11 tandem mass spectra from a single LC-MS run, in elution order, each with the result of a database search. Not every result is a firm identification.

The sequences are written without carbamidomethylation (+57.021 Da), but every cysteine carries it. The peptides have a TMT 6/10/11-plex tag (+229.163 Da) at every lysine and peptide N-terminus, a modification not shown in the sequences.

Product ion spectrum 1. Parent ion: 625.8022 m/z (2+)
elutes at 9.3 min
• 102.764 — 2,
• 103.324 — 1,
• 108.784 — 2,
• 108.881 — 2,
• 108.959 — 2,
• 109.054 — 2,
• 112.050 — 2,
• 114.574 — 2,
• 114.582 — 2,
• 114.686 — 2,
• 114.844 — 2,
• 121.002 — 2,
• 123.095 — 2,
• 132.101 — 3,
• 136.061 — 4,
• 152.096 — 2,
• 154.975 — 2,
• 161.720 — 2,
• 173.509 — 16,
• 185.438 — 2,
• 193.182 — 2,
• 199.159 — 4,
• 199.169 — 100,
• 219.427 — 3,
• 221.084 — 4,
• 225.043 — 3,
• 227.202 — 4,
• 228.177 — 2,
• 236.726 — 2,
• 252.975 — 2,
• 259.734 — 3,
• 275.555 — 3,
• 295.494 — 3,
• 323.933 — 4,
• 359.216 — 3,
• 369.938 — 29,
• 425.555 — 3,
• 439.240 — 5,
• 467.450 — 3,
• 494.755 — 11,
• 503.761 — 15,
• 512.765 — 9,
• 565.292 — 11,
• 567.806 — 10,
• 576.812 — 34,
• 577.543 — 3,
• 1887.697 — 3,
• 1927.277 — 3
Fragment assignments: -
Likeliest peptide: not identified
Neutral mass: 1249.590 Da

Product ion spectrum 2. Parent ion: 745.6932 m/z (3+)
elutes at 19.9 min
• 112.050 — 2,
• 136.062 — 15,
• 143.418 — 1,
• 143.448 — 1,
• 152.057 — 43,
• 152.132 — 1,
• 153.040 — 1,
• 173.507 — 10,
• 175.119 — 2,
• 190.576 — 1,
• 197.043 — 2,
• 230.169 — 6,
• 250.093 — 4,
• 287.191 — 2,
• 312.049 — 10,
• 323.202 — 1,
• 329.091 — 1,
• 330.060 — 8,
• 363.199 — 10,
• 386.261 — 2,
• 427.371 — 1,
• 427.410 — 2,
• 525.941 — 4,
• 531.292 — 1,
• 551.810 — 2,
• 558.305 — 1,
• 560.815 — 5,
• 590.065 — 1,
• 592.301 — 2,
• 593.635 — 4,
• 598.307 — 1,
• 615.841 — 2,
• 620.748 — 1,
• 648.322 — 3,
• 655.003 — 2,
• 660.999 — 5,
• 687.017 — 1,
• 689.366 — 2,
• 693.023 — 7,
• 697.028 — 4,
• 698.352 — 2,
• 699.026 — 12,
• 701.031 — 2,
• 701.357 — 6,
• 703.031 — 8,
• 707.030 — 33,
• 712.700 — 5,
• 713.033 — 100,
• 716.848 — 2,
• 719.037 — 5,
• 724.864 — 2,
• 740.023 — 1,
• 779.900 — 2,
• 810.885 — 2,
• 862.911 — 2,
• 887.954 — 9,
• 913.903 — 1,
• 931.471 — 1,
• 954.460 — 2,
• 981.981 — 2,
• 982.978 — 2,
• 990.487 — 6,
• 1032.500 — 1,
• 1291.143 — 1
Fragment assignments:
y1+: 175.119
whole tag: 230.169
b1+: 287.191
y3+: 363.199
b2+: 386.261
y7-H2O++: 551.810
y7++: 560.815
b5+: 689.366
parent-H3PO4+++: 713.033
y11-H3PO4++: 724.864
parent-NH3+++: 740.023
b13-H3PO4++: 887.954
b14-H3PO4++: 931.471
b15-H3PO4++: 981.981
Likeliest peptide: GVSSES[Phospho]SGDREKDSTR - weak, 45%; else GVSSESS[Phospho]GDREKDSTR - very weak, 35%
Neutral mass: 2234.058 Da

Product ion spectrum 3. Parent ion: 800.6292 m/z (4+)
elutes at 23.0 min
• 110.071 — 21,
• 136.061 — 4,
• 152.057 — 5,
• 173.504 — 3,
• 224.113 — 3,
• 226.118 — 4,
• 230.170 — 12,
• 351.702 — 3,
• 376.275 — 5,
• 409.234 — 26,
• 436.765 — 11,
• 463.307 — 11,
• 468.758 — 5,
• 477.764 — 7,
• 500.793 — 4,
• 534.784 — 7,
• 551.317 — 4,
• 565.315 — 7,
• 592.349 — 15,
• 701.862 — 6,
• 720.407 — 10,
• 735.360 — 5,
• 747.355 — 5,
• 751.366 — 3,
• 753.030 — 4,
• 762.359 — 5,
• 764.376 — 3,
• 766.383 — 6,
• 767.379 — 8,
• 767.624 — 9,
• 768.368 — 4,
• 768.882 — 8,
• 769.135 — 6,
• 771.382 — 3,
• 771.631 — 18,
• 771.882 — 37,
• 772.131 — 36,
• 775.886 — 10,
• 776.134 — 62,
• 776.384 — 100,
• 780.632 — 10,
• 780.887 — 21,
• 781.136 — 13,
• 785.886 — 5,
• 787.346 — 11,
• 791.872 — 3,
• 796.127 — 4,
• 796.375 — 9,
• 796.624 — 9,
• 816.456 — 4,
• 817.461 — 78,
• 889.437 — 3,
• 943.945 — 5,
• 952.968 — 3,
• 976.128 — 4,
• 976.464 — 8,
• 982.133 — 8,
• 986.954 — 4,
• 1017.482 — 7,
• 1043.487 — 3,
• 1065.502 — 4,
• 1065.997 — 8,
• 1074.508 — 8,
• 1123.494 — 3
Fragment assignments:
H immonium: 110.071
PQ internal: 226.118
whole tag: 230.170
y4-H2O++: 351.702
y1+: 376.275
y5++: 409.234
b4-H3PO4++: 436.765
y2+: 463.307
y6-H2O++: 468.758
y6++: 477.764
b5-H3PO4++: 500.793
y7++: 534.784
b6-H3PO4++: 565.315
y3+: 592.349
b9-H3PO4++: 701.862
y4+: 720.407
y11++: 735.360
b10-H3PO4++: 766.383
parent-H3PO4++++: 776.134
parent-H3PO4++++ isotope: 776.384
y12++: 785.886
parent-H2O++++: 796.127
parent-NH3++++: 796.375
parent-NH3++++ isotope: 796.624
y5+: 817.461
b14-H3PO4++: 952.968
y16++: 986.954
b15-H3PO4++: 1017.482
b16-H3PO4++: 1074.508
b16++: 1123.494
Likeliest peptide: EKSS[Phospho]QESGEETGSQENHPQESK - weak, 55%; else EKS[Phospho]SQESGEETGSQENHPQESK - weak, 45%
Protein: Secretogranin-1 (CHGB, P05060) | Organism: Homo sapiens | Neutral mass: 3198.488 Da

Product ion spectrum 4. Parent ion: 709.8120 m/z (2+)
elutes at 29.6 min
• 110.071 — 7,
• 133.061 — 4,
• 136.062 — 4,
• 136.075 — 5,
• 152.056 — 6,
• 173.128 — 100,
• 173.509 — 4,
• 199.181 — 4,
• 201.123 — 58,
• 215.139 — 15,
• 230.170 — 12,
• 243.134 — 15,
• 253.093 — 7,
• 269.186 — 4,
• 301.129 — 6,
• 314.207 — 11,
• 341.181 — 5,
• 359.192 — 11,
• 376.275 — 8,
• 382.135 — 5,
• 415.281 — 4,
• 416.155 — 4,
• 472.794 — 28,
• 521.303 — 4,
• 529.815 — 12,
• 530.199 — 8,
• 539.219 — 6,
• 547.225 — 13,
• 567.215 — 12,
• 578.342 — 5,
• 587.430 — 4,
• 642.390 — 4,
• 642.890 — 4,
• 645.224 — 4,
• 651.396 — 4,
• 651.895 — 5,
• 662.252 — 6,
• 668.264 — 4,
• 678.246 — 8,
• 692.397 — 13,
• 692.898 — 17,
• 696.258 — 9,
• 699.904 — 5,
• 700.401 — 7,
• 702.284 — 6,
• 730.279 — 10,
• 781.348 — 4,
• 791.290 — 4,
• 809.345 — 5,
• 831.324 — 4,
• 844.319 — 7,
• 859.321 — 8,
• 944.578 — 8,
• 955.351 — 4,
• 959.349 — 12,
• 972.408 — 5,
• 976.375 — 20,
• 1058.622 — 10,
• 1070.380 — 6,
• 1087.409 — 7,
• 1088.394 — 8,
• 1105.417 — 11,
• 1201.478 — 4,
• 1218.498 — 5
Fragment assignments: -
Likeliest peptide: unassigned
Neutral mass: 1417.609 Da

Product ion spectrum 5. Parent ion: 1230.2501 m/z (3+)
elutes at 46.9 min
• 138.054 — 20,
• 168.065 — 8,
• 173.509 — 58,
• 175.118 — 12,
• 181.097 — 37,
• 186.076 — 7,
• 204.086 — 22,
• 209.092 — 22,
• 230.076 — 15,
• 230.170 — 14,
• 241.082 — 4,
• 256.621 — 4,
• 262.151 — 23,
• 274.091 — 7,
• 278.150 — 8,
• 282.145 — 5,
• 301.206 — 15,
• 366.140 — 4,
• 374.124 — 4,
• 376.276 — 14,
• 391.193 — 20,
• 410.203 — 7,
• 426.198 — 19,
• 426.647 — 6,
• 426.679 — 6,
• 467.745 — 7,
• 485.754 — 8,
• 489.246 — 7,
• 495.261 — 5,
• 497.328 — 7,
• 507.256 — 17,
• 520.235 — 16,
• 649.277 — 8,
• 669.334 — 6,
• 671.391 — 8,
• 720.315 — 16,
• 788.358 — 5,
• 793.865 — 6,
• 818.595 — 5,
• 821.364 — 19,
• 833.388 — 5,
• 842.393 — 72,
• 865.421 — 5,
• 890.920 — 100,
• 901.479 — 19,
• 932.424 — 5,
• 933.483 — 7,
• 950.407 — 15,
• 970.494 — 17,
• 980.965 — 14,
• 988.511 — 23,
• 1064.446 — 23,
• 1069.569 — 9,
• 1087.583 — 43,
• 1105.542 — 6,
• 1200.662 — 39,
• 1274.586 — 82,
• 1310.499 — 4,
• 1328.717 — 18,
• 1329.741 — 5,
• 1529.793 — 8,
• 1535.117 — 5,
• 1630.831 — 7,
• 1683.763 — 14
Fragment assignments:
y1+: 175.118
whole tag: 230.170
y2+: 262.151
PPS internal: 282.145
b1+: 301.206
y3+: 391.193
PPSQ internal: 410.203
b3+: 497.328
PPPSQ internal: 507.256
y4+: 520.235
y5+: 649.277
b5+: 671.391
y6+: 720.315
y14++: 793.865
y7+: 821.364
y15-H2O++: 833.388
y15++: 842.393
y16++: 890.920
b7+: 901.479
y8+: 950.407
b8-H2O+: 970.494
y18-H3PO4++: 980.965
b8+: 988.511
y9+: 1064.446
b9-H2O+: 1069.569
b9+: 1087.583
b10+: 1200.662
y11+: 1274.586
b11+: 1328.717
b13+: 1529.793
b14+: 1630.831
y15+: 1683.763
Likeliest peptide: APVSSTESVIQSNTPT[Phospho]PPPSQPLNETAEEESR - very strong, 98%
Molecular formula: C149[13C]4H248N40[15N]O62P | Mass error: -1.9 ppm | Intensity explained: 67% | Protein: Echinoderm microtubule-associated protein-like 4 (EML4, Q9HC35) | Organism: Homo sapiens | Neutral mass: 3687.728 Da

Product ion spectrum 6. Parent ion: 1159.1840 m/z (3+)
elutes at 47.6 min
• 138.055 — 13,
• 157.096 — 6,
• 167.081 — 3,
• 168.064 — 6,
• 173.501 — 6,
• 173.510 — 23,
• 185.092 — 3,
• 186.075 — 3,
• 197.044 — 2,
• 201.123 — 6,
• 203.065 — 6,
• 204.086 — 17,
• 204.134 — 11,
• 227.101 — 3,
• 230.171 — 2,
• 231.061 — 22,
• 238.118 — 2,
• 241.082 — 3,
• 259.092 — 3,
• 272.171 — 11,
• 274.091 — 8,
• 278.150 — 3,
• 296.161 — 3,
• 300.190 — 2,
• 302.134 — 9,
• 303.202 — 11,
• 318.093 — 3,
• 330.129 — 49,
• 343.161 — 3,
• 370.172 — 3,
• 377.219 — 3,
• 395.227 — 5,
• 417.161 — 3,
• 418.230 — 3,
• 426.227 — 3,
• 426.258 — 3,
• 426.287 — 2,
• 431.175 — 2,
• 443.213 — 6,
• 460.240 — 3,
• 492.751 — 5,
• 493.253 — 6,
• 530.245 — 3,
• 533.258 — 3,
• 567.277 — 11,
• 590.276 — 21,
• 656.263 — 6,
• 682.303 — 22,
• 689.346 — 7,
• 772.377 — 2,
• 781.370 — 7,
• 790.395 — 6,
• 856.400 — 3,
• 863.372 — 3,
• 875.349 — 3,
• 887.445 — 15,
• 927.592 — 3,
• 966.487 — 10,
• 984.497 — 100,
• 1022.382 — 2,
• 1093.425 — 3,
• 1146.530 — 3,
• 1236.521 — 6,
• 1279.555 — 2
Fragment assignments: -
Likeliest peptide: no reliable match
Neutral mass: 3474.530 Da

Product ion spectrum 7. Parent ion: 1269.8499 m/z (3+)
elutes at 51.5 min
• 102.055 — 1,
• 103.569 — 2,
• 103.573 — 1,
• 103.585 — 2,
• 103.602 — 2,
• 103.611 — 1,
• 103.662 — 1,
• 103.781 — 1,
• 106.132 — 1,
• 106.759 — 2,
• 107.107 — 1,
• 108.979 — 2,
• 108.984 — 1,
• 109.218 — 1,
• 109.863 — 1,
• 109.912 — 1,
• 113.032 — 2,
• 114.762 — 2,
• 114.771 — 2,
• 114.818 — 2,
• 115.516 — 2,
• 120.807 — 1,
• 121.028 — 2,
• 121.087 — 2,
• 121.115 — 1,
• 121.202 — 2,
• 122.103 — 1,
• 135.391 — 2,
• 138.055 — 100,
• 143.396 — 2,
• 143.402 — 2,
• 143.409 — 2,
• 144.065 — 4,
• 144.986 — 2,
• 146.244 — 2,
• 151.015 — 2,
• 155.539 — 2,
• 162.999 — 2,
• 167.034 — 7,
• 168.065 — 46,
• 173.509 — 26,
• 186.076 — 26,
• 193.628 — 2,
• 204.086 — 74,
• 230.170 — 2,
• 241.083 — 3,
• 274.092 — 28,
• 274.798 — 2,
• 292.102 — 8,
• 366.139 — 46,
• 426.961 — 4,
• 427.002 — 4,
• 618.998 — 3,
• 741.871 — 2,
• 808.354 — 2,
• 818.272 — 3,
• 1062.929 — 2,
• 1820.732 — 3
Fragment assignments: -
Likeliest peptide: unassigned
Neutral mass: 3806.528 Da

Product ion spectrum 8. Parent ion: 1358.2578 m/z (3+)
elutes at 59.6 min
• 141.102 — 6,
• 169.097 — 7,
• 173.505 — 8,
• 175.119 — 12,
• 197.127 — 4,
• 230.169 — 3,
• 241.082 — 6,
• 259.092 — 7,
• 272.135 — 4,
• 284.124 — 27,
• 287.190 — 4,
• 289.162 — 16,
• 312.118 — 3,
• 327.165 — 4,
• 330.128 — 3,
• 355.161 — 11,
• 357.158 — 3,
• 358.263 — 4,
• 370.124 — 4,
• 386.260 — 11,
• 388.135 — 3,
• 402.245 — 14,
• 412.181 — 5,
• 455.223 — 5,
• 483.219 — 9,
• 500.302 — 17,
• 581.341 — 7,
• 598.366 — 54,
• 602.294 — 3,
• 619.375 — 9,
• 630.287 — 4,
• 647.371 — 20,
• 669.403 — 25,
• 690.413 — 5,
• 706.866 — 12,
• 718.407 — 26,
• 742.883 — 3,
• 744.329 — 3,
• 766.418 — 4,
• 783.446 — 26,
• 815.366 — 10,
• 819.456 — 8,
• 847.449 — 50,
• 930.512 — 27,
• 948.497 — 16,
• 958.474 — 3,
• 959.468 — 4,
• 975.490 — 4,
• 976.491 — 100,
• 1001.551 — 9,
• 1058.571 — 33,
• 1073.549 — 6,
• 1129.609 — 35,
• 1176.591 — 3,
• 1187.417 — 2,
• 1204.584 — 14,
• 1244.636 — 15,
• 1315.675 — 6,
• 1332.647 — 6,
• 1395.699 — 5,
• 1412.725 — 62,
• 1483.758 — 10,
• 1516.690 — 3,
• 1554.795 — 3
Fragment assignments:
AP-CO internal: 141.102
AP internal: 169.097
y1+: 175.119
PV internal: 197.127
whole tag: 230.169
EE-H2O internal: 241.082
EE internal: 259.092
y2-NH3+: 272.135
PAD internal: 284.124
b1+: 287.190
y2+: 289.162
AEE-H2O internal: 312.118
AEE internal: 330.128
APAD internal: 355.161
PMQ internal: 357.158
a2+: 358.263
EEE-H2O internal: 370.124
b2+: 386.260
EEE internal: 388.135
y3+: 402.245
PADAG internal: 412.181
PADAGA internal: 483.219
b3+: 500.302
y5-NH3+: 581.341
y5+: 598.366
a4+: 619.375
b4+: 647.371
y6+: 669.403
a5+: 690.413
y14++: 706.866
b5+: 718.407
y7-NH3+: 766.418
y7+: 783.446
a6+: 819.456
b6+: 847.449
y8+: 930.512
a7+: 948.497
b7-H2O+: 958.474
b7-NH3+: 959.468
b7+: 976.491
y9+: 1001.551
y10+: 1058.571
b8+: 1073.549
y11+: 1129.609
a9+: 1176.591
b9+: 1204.584
y12+: 1244.636
y13+: 1315.675
b10+: 1332.647
y14-NH3+: 1395.699
y14+: 1412.725
y15+: 1483.758
b12-H3PO4+: 1516.690
y16+: 1554.795
Likeliest peptide: GVNFAEEPMQS[Phospho]DSEDGEEEEAAPADAGAFNAPVINR - weak, 55%; else GVNFAEEPMQSDS[Phospho]EDGEEEEAAPADAGAFNAPVINR - weak, 40%
Protein: cAMP-dependent protein kinase type II-beta regulatory subunit (PRKAR2B, P31323) | Organism: Homo sapiens | Neutral mass: 4071.752 Da

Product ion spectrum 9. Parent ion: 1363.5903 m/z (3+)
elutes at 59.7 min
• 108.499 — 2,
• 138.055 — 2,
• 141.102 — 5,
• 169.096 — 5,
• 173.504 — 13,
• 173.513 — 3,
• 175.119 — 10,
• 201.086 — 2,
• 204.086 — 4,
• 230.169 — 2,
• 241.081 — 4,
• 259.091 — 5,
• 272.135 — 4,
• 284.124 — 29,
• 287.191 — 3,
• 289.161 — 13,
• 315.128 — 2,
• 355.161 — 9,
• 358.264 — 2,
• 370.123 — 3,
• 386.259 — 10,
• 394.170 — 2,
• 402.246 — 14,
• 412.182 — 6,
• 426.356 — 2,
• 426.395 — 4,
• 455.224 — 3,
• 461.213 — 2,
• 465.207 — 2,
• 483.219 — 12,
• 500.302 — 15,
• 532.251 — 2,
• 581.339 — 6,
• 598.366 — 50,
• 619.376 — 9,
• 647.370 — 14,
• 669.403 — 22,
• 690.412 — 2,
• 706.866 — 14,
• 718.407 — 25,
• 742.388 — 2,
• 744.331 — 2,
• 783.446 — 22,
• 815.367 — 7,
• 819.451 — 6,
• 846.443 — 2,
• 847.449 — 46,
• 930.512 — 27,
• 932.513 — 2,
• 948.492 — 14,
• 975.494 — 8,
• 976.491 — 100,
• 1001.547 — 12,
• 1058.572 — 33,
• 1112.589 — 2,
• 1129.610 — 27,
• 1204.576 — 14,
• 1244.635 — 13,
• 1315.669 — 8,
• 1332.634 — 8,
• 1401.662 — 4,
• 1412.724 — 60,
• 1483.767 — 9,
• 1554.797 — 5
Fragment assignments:
AP-CO internal: 141.102
AP internal: 169.096
y1+: 175.119
AE internal: 201.086
whole tag: 230.169
EE-H2O internal: 241.081
EE internal: 259.091
y2-NH3+: 272.135
PAD internal: 284.124
b1+: 287.191
y2+: 289.161
ADAG internal: 315.128
APAD internal: 355.161
a2+: 358.264
b2+: 386.259
y3+: 402.246
PADAG internal: 412.182
PADAGA internal: 483.219
b3+: 500.302
y5-NH3+: 581.339
y5+: 598.366
a4+: 619.376
b4+: 647.370
y6+: 669.403
a5+: 690.412
y14++: 706.866
b5+: 718.407
y15++: 742.388
y7+: 783.446
a6+: 819.451
b6+: 847.449
y8+: 930.512
a7+: 948.492
b7+: 976.491
y9+: 1001.547
y10+: 1058.572
y11-NH3+: 1112.589
y11+: 1129.610
y12+: 1244.635
y13+: 1315.669
y14+: 1412.724
y15+: 1483.767
y16+: 1554.797
Likeliest peptide: GVNFAEEPM[Oxidation]QSDS[Phospho]EDGEEEEAAPADAGAFNAPVINR - weak, 50%; else GVNFAEEPM[Oxidation]QS[Phospho]DSEDGEEEEAAPADAGAFNAPVINR - weak, 50%
Protein: cAMP-dependent protein kinase type II-beta regulatory subunit (PRKAR2B, P31323) | Organism: Homo sapiens | Neutral mass: 4087.749 Da

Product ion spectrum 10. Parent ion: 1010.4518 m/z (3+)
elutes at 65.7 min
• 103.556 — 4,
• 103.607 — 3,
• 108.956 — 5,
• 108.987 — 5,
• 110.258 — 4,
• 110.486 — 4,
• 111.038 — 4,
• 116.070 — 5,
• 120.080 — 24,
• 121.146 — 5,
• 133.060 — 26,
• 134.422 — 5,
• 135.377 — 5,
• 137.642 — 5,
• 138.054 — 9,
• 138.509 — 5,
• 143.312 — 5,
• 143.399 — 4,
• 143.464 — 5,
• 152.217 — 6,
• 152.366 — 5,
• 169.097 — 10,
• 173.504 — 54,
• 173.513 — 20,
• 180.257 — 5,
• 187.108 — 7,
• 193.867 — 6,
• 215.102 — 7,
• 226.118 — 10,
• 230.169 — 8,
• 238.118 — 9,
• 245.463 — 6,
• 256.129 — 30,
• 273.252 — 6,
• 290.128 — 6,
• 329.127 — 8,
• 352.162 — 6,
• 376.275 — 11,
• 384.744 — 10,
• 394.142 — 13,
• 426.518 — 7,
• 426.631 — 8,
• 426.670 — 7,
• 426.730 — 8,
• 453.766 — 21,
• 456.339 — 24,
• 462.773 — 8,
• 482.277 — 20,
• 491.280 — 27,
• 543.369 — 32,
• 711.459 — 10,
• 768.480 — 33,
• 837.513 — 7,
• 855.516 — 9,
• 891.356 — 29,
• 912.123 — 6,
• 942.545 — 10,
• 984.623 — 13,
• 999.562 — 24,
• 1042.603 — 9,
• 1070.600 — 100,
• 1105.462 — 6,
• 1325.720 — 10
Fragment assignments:
F immonium: 120.080
y1+: 133.060
PA internal: 169.097
y2-NH3+: 215.102
PAG internal: 226.118
whole tag: 230.169
SPA-H2O internal: 238.118
SPA internal: 256.129
PAC internal: 329.127
FMD internal: 394.142
b2+: 456.339
b3+: 543.369
b5+: 711.459
b6+: 768.480
b7+: 855.516
b8+: 942.545
b9+: 999.562
a10+: 1042.603
b10+: 1070.600
y10-NH3+: 1105.462
b13+: 1325.720
Likeliest peptide: LLSPAGSSGAPASPACSS[Phospho]PPSSEFMDVN - weak, 55%; else LLSPAGSSGAPASPACS[Phospho]SPPSSEFMDVN - very weak, 15%; else LLSPAGSSGAPASPACSSPPS[Phospho]SEFMDVN - very weak, 5%; else LLSPAGSSGAPASPACSSPPSS[Phospho]EFMDVN - very weak, 5%
Protein: Ubiquitin carboxyl-terminal hydrolase 11 (USP11, P51784) | Organism: Homo sapiens | Neutral mass: 3028.334 Da

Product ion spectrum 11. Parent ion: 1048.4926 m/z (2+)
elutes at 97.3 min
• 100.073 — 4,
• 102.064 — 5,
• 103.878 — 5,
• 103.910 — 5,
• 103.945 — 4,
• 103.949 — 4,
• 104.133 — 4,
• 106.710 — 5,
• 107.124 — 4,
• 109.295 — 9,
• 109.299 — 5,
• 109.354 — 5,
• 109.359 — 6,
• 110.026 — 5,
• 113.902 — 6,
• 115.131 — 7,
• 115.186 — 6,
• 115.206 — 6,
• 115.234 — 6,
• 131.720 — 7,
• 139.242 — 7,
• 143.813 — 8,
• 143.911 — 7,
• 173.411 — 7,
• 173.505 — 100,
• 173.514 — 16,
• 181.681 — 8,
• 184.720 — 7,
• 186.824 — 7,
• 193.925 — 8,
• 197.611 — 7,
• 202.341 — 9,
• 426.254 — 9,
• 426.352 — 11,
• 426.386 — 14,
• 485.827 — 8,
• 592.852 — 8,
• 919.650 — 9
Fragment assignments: -
Likeliest peptide: not identified
Neutral mass: 2094.971 Da

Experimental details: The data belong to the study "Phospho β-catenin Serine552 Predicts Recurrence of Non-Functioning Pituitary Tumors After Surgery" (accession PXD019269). Sample organism: Homo sapiens. SDS lysis of frozen tumour tissue, pooling per subgroup, trypsin digestion, TMT 4-plex labelling, basic pH RP fractionation into 12 fractions, TiO2 phosphopeptide enrichment; nanoLC-MS/MS on Orbitrap Fusion/Velos, HCD, data-dependent. Sample conditions: material: pituitary tumour tissue; clinical group: non-functioning pituitary tumour; extract: TiO2 phosphopeptide enrichment; tmt channels: non-invasive/non-recurrent (126), invasive (127, 129), recurrent (130); fraction: bRPLC fraction 7. enzyme=trypsin. Peptides were fragmented with HCD.